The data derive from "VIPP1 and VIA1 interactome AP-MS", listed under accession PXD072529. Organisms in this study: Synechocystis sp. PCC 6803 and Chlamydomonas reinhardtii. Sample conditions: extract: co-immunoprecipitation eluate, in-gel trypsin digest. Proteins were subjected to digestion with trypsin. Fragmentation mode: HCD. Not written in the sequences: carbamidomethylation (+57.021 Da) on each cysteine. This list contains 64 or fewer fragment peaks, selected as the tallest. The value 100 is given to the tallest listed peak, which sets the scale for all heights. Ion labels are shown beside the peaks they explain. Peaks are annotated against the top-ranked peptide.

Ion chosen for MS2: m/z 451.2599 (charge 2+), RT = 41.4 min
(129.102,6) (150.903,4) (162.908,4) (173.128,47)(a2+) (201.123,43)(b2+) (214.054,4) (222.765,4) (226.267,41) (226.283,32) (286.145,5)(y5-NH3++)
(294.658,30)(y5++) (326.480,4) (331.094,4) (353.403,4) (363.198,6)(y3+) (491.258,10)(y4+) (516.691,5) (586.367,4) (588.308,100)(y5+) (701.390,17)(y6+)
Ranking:
  SLLPQTSR	0.99
Molecular formula: C38H68N12O13
Monoisotopic mass: 900.5029 Da
Intensity explained: 69%
Bond coverage: 4 of 7
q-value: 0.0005
Neutral mass: 900.505 Da
Stretches of unproven order: S1-L2, T6-R8